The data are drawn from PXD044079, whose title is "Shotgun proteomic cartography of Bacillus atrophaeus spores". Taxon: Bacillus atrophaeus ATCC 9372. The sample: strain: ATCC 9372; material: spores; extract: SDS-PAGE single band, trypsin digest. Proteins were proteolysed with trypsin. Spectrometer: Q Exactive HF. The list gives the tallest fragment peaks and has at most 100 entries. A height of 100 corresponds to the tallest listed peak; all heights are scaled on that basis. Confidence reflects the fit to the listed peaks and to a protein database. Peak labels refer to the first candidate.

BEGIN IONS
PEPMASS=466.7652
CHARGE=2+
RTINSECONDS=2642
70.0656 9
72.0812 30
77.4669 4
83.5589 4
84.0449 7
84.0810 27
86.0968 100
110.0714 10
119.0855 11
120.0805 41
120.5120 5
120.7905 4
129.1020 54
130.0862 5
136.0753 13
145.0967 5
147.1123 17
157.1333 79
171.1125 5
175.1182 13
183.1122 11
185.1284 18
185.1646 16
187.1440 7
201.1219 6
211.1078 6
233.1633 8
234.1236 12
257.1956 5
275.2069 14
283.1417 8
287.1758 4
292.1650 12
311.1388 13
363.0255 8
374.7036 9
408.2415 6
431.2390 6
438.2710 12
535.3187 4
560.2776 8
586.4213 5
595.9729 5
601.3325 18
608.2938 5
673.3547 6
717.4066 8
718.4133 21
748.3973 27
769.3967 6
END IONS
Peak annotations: 147.1123 y1; 275.2069 y2; 438.2710 y3; 601.3325 y4; 748.3973 y5; 374.7036 y5++; 185.1284 b2; 129.1020 y1-H2O; 130.0862 y1-NH3; 257.1956 y2-H2O; 769.3967 b6-NH3; 157.1333 a2; 283.1417 internal FY-CO; 292.1650 internal YK; 311.1388 internal FY; 84.0810 imm. K-NH3; 86.0968 imm. L/I; 120.0805 imm. F; 136.0753 imm. Y
Shortlist: {"ALFYYKK": "very strong"}
PTMs: none | Calculated mass: 931.5167 Da | Matched intensity: 65% | Bonds covered: 5 of 6 | From protein: RapK (BATR1942_00975, A0ABM5LTI6) | Neutral mass: 931.516 Da